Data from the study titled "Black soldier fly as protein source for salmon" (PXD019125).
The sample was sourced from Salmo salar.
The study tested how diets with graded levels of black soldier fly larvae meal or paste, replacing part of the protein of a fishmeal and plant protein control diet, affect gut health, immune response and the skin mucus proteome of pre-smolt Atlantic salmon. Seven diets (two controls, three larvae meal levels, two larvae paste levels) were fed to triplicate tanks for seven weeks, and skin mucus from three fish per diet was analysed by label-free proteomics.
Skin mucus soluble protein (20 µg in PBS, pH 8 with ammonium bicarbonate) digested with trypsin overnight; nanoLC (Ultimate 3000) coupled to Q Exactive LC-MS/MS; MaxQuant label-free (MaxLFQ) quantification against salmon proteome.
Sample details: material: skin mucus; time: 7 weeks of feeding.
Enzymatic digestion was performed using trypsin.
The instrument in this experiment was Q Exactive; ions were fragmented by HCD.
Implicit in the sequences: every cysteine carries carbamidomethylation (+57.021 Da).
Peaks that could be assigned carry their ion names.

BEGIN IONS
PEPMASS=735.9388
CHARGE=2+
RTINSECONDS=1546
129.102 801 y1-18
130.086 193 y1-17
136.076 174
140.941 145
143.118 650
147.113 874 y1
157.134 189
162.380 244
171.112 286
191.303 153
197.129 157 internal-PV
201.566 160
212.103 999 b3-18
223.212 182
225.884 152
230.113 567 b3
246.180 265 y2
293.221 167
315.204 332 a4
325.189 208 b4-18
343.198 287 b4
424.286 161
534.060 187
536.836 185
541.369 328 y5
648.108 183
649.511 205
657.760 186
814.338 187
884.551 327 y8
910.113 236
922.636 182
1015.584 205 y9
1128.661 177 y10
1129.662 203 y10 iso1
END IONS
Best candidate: ASAILMSQKPVVVK (prob. 0.99)
Monoisotopic mass: 1469.8640 Da
Matched intensity: 58%
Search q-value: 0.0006
Order not shown by the fragments: A1-A3, S7-K9, P10-V12